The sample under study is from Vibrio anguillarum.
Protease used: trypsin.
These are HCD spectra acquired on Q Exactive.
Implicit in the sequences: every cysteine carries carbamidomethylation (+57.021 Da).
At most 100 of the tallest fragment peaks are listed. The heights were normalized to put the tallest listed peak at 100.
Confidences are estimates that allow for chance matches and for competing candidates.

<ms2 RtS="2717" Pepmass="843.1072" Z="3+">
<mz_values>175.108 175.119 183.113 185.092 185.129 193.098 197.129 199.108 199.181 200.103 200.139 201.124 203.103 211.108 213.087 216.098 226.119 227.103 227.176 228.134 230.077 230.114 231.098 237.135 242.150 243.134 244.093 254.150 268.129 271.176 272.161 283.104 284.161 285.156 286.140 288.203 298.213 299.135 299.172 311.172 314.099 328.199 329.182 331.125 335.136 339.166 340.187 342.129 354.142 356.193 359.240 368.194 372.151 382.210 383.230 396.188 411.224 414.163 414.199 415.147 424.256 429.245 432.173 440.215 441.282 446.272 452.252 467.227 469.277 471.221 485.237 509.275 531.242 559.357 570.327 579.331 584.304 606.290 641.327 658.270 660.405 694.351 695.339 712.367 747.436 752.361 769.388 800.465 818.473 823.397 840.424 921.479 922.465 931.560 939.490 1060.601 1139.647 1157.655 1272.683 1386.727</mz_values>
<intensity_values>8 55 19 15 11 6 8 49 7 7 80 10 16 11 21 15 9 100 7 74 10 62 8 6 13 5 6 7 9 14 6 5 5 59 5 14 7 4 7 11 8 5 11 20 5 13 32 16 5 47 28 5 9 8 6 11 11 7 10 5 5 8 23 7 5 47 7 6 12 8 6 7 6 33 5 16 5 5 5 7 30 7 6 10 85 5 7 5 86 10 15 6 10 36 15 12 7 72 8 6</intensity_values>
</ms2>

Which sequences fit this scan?
NLGALGDAGAVTTNDPELASTISALR
Match confidence: 99%

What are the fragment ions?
{"227.103": "int PE", "818.473": "y8", "747.436": "y7", "200.139": "a2", "228.134": "b2", "1157.655": "y11", "285.156": "b3", "175.119": "y1", "199.108": "int PE-CO", "446.272": "y4", "356.193": "b4", "931.560": "y9", "559.357": "y5", "340.187": "int PEL", "660.405": "y6", "359.240": "y3", "432.173": "int TTND", "213.087": "int DP", "331.125": "int TND", "183.113": "int VT-H2O", "203.103": "int TT", "342.129": "int DPE", "579.331": "y11^2+", "840.424": "b10", "185.092": "int DP-CO", "216.098": "int TN", "939.490": "b11", "271.176": "y2-NH3", "288.203": "y2", "339.166": "b4-NH3", "242.150": "int LGA", "1060.601": "y10", "469.277": "b5", "411.224": "int PELA", "211.108": "b2-NH3", "185.129": "int AL", "329.182": "int GAVT", "201.124": "int VT", "712.367": "b8", "230.077": "int ND", "823.397": "b10-NH3", "922.465": "b11-NH3", "268.129": "b3-NH3", "175.108": "int TT-CO", "1272.683": "y12", "429.245": "y4-NH3", "509.275": "b6-NH3", "694.351": "b8-H2O", "452.252": "b5-NH3", "254.150": "int AVT-H2O", "299.172": "int GALG", "1139.647": "y11-H2O", "200.103": "int AGA", "769.388": "b9", "272.161": "int AVT", "244.093": "int GDA", "695.339": "b8-NH3", "1386.727": "y13", "921.479": "b11-H2O", "641.327": "b7", "328.199": "a4", "441.282": "a5", "570.327": "y11-H2O^2+", "752.361": "b9-NH3", "243.134": "int EL", "800.465": "y8-H2O", "286.140": "int LGD"}

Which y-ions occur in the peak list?
y1, y2, y3, y4, y5, y6, y7, y8, y9, y10, y11, y12 and y13.